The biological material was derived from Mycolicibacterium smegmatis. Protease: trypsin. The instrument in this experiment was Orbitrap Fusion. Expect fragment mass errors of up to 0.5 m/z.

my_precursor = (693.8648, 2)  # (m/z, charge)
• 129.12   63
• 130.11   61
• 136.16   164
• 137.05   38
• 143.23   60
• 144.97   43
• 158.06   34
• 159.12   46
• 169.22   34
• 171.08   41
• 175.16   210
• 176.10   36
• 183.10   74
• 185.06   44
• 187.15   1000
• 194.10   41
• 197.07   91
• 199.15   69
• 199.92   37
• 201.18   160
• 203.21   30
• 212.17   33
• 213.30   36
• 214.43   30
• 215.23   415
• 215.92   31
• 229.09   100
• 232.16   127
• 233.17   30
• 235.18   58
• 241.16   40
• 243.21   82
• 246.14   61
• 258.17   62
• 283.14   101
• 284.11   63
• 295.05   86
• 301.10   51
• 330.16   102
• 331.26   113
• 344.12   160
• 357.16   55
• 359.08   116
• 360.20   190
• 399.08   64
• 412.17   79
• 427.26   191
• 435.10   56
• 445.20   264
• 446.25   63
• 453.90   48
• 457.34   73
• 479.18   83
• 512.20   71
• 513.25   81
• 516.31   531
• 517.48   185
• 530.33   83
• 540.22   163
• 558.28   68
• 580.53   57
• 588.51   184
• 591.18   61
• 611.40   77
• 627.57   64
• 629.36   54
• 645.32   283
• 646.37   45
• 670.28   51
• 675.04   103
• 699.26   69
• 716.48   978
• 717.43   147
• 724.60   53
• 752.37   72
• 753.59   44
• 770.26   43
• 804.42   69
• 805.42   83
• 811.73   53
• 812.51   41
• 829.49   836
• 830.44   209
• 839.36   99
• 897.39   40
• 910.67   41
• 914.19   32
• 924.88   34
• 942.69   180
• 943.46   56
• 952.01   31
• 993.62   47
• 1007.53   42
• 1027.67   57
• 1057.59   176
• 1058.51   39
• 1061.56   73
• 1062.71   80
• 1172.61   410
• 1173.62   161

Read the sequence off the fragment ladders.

The precursor ion (m/z 693.8648, charge 2+) has a neutral mass of 1385.715 Da.

Beginning at water plus a proton (19.018), read the y ions from the C-terminus:
y1 175.16: +156.14 = R
y2 232.16: +57.00 = G
y3 360.20: +128.04 = K/Q
y ion 516.31: +156.11 = possibly R, or G + V (order not shown)
y ion 645.32: +129.01 = E
y ion 716.48: +71.16 = A
y ion 829.49: +113.01 = L/I
y ion 942.69: +113.20 = L/I
y ion 1057.59: +114.90 = D
y ion 1172.61: +115.02 = D
MH+ - last y ion: 214.11 = possibly D + V, or L/I + T (order not shown)

The b ladder begins at 1.007 (a proton) and is read from the N-terminus:
b2 215.23: +214.22 = possibly D + V, or L/I + T (order not shown)
b3 330.16: +114.93 = D
b4 445.20: +115.04 = D
b5 558.28: +113.08 = L/I
b ion 1027.67: +469.39 = a gap, left open
Taking water and the last b ion from MH+ leaves 341.04 = a gap, left open

That gives <gap 214.22>DDLLAE<gap 156.11>(K/Q)GR; these steps do not settle the rest. L = Leu or Ile.

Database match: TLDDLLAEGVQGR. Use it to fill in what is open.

TL weighs 214.132, for the gap of 214.22.
GV weighs 156.090, for the gap of 156.11.
The peptide's calculated mass is 1385.715 Da.

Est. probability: 99%
Explained peaks: y1 = 175.16 | y2 = 232.16 | y3 = 360.20 | y5 = 516.31 | y6 = 645.32 | y7 = 716.48 | y8 = 829.49 | y9 = 942.69 | y10 = 1057.59 | y11 = 1172.61 | b2 = 215.23 | b3 = 330.16 | b4 = 445.20 | b5 = 558.28 | b10 = 1027.67 | b2-H2O = 197.07 | b4-H2O = 427.26 | b5-H2O = 540.22 | a2 = 187.15 | a5 = 530.33 | b4 iso1 = 446.25 | y5 iso1 = 517.48 | y6 iso1 = 646.37 | y7 iso1 = 717.43 | y8 iso1 = 830.44 | y10 iso1 = 1058.51 | y11 iso1 = 1173.62